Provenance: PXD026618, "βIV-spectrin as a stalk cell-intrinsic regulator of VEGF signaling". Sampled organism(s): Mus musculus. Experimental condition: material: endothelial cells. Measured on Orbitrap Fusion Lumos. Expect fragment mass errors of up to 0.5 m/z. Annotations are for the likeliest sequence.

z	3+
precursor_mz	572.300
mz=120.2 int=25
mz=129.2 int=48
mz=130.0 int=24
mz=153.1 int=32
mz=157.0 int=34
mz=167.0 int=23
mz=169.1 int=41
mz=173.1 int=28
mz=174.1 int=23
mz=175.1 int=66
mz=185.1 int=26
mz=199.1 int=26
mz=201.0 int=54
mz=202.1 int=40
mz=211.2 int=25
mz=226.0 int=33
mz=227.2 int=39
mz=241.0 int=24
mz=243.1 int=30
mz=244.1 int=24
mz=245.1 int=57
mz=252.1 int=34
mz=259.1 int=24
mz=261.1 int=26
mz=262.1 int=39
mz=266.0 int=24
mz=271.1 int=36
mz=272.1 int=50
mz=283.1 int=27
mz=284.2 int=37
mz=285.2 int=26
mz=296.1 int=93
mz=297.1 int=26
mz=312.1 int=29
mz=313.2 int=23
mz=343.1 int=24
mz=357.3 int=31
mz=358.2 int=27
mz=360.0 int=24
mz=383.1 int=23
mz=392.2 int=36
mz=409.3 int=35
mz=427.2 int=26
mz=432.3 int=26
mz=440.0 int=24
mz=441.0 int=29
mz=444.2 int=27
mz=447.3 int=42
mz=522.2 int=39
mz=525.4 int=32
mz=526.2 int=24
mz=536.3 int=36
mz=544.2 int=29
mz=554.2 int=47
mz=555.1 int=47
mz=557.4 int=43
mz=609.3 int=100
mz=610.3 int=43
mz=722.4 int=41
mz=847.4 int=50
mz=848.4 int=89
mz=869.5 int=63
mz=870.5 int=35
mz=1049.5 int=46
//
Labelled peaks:
175.1  y1 +R
262.1  y2 +S
409.3  y3 +F
522.2  y4 +L
609.3  y5 +S
722.4  y6 +L
869.5  y7 +F
557.4  y9(2+) +PM[Oxidation]
554.2  b10(2+)
185.1  b2-17
271.1  b3-18
272.1  b3-17
261.1  a3
610.3  y5 iso1
870.5  y7 iso1
Interpretation: NSSLTVPM[Oxidation]FLSLFSR [secure]
Calculated monoisotopic mass: 1713.8760 Da | Share of listed intensity explained: 29% | Backbone bonds with an ion: 8 of 14 | Protein match: Myb-binding protein 1A (Mybbp1a, Q7TPV4) | Residues: 985-999 | Protein's organism: Mus musculus | Precursor neutral mass: 1713.878 Da